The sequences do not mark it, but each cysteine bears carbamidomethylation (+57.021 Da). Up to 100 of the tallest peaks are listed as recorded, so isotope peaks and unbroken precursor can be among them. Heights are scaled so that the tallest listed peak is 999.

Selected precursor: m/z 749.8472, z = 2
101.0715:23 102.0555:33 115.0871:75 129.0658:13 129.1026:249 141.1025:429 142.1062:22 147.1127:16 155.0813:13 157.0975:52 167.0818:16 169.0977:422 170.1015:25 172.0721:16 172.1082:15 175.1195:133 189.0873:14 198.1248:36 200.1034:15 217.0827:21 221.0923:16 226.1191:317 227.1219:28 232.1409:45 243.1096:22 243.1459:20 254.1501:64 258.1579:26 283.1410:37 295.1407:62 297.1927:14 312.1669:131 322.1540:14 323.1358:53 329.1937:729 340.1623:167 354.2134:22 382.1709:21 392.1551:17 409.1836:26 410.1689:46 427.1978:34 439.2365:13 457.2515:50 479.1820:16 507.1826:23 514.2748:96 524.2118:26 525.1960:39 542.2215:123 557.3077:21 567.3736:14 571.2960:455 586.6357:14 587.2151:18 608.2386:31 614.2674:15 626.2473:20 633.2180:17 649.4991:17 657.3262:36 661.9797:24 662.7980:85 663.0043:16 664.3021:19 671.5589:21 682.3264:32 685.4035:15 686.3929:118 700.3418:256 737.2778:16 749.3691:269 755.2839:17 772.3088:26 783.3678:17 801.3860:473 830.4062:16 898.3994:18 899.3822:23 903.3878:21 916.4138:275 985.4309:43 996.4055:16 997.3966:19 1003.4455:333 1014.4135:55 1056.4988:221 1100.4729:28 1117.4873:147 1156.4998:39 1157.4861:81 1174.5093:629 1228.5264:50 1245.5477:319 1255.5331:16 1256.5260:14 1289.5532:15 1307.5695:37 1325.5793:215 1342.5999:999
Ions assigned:
101.07	imm. Q
102.06	imm. E
129.07	internal AG
129.10	a2
141.10	internal PA-CO
142.11	internal PA-CO+i
155.08	internal PG
157.10	b2
169.10	internal PA
170.10	internal PA+i
172.07	internal GN
175.12	y1
189.09	internal DT-CO
198.12	internal QP-CO
217.08	internal DT
226.12	internal QP
227.12	internal QP+i
232.14	y2
243.11	internal AGN
254.15	b3
283.14	internal GQP
312.17	y3-NH3
329.19	y3
340.16	internal PAGN
427.20	internal PAGNS
457.25	y4
514.27	y5
542.22	internal PAGNSD
571.30	y6
614.27	y13-H2O^2
662.80	y14-H2O^2
682.33	y7-H2O
700.34	y7
801.39	y8
898.40	y9-H2O
899.38	y9-NH3
916.41	y9
985.43	b11
1003.45	y10
1117.49	y11
1156.50	y12-H2O
1157.49	y12-NH3
1174.51	y12
1228.53	y13-NH3
1245.55	y13
1325.58	y14-NH3
1342.60	y14
ID: GVPAGNSDTEGGQPGR (confidence 99%)
PTMs: none; Theoretical neutral mass: 1497.6808 Da; Matched intensity: 81%; Backbone bonds with an ion: 14 of 15; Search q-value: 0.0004; Protein match: Apoptotic chromatin condensation inducer in the nucleus (ACIN1, Q9UKV3); Residues: 832-847; Organism: Homo sapiens; Residues whose order the peaks leave open: G1-V2

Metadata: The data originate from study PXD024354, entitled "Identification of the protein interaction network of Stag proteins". Species: Homo sapiens. Experimental condition: strain: HCT116 RAD21-mAID-mClover OsTIR1; material: chromatin-bound protein immunoprecipitate. Digestion protease: trypsin. Acquired on Q Exactive. Note that fragments of known charge are reported as if singly charged.